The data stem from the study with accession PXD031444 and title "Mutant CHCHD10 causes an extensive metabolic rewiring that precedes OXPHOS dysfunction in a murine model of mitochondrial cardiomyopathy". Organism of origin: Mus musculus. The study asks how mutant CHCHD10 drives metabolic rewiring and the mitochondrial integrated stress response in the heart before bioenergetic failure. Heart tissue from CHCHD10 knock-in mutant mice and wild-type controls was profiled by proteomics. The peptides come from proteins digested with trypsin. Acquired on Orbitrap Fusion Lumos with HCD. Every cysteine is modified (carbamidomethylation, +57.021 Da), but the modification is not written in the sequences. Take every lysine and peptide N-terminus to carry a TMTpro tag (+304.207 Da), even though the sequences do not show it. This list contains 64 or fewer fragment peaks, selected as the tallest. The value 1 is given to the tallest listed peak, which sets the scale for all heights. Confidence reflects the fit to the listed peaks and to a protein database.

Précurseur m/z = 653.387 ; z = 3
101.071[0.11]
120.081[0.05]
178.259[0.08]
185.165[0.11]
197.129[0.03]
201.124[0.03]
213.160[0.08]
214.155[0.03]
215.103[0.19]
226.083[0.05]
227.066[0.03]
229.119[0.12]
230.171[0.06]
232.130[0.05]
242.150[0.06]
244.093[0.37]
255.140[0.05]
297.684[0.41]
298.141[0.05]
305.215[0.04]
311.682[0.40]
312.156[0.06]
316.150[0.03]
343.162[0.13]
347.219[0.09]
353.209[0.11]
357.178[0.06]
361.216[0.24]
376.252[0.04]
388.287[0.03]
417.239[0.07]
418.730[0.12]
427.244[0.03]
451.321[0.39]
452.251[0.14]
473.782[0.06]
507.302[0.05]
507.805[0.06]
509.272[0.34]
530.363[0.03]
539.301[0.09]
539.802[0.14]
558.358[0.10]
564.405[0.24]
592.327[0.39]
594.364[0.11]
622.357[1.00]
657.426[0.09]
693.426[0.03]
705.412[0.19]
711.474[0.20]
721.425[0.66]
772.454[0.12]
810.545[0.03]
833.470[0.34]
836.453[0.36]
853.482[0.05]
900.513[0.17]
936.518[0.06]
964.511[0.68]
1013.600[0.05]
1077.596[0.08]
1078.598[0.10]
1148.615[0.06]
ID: ATDLQLSDVFLK
Conf.: secure, 99%
Modified residues: only the fixed ones | Protein: Complement component C6 (C6, E9Q6D8) | Organism: Mus musculus | Order not shown by the fragments: T2-D3, L6-D8
Peak assignments: {"592.327": "b3", "451.321": "y1", "833.470": "b5", "564.405": "y2", "711.474": "y3", "705.412": "b4", "101.071": "imm(Q)", "1148.615": "b8", "120.081": "imm(F)", "305.215": "cleaved tag", "376.252": "b1", "810.545": "y4"}